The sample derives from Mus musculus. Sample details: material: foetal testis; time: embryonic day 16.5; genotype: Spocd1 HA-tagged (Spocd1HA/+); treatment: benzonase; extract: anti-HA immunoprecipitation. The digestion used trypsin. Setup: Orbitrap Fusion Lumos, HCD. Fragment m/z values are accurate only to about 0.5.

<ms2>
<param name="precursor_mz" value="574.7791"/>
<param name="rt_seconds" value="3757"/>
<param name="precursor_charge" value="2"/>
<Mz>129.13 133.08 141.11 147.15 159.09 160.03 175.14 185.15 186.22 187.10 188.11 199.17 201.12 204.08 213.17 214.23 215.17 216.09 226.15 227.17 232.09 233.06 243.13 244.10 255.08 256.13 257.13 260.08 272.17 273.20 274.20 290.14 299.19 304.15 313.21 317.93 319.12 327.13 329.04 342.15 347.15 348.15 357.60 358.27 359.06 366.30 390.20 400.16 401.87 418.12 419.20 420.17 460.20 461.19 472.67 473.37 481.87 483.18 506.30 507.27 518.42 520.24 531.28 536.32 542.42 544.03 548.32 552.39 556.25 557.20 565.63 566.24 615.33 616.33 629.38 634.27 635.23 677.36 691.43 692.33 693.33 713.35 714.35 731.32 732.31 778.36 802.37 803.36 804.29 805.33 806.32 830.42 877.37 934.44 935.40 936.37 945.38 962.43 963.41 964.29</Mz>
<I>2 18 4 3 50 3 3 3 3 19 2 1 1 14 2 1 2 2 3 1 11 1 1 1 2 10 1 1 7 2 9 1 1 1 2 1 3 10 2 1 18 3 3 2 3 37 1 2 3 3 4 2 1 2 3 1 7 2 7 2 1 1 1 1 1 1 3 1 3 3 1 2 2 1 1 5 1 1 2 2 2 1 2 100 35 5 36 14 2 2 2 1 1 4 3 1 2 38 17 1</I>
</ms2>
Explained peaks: 731.32 [y6]; 159.09 [a2]; 962.43 [y8]; 366.30 [y6^2]; 802.37 [y7]; 732.31 [y6+i]; 187.10 [b2]; 347.15 [b3]; 963.41 [y8+i]; 803.36 [y7+i]; 481.87 [y8^2]; 506.30 [y4]; 272.17 [y2]; 634.27 [y5]; 419.20 [y3]; 418.12 [b4]; 175.14 [y1]; 401.87 [y7^2]; 319.12 [a3]; 507.27 [y4+i]; 714.35 [y6-NH3]; 420.17 [y3+i]; 635.23 [y5+i]
Match: SVC[Carbamidomethyl]APQSFPR (99%)
PTMs: carbamidomethylation on C3
Theoretical neutral mass: 1147.5444 Da
Error: -0.7 ppm
Share of listed intensity explained: 67%
Cleavages seen: 8 of 9
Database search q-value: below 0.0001
Protein: SPOC domain-containing protein 1 (Spocd1, B1ASB6)
Position in protein: 887-896
Taxon: Mus musculus